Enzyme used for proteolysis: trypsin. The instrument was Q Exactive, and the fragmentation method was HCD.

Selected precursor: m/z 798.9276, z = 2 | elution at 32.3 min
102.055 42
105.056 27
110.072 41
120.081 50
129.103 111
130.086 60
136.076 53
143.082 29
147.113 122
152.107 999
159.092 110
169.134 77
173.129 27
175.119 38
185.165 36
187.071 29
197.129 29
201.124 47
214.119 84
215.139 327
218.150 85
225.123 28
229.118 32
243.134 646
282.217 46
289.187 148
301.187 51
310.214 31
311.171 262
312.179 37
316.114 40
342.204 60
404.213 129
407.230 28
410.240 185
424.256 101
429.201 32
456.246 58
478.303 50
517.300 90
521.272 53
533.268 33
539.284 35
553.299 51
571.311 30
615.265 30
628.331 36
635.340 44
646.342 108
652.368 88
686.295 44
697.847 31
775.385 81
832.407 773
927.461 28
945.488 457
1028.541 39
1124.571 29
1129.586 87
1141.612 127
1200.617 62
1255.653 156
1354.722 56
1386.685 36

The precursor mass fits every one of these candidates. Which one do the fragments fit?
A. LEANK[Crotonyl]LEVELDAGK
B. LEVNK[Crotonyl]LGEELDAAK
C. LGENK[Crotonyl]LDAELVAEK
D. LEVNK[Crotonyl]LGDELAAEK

B, peptide LEVNK[Crotonyl]LGEELDAAK.

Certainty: 99%
Identified fragments: 147.113: y1, 218.150: y2, 289.187: y3, 404.213: y4, 517.300: y5, 646.342: y6, 775.385: y7, 832.407: y8, 945.488: y9, 1141.612: y10, 571.311: y10++, 1255.653: y11, 628.331: y11++, 1354.722: y12, 243.134: b2, 342.204: b3, 456.246: b4, 652.368: b5, 129.103: y1-H2O, 130.086: y1-NH3, 201.124: y2-NH3, 225.123: b2-H2O, 635.340: b5-NH3, 215.139: a2, 143.082: int AA, 187.071: int GE, 214.119: int VN, 229.118: int EV, 282.217: int K[Crotonyl]L-CO, 310.214: int K[Crotonyl]L, 311.171: int NK[Crotonyl], 316.114: int GEE, 410.240: int VNK[Crotonyl], 424.256: int NK[Crotonyl]L, 429.201: int LGEE, 539.284: int EVNK[Crotonyl], 102.055: imm(E)